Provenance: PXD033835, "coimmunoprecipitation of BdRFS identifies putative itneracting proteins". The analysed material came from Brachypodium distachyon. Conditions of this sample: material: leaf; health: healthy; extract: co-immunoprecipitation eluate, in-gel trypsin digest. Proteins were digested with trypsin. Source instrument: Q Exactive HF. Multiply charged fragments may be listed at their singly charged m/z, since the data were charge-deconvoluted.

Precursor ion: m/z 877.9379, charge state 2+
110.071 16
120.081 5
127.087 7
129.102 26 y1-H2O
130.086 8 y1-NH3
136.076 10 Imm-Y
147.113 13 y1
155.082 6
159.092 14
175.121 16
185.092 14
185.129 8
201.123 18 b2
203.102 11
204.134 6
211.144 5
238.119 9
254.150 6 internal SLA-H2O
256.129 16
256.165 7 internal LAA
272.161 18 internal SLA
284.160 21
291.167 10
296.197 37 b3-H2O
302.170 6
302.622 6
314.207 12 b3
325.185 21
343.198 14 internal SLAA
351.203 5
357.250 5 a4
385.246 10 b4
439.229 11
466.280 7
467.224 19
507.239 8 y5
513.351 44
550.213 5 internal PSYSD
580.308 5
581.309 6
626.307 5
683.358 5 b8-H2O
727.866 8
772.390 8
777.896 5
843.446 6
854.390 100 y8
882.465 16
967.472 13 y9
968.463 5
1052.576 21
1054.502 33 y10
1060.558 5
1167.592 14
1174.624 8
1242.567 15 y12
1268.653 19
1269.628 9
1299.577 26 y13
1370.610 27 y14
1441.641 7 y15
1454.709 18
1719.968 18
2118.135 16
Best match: LSLAAGGMSLPSYSDSAK
Reliability: 0.99
Mods: none
Calculated monoisotopic mass: 1753.8557 Da
Precursor error: +3.2 ppm
Matched intensity: 47%
Measured neutral mass: 1753.861 Da
Residues the ladder does not order: L1-S2, G7-M8, P11-Y13, S14-A17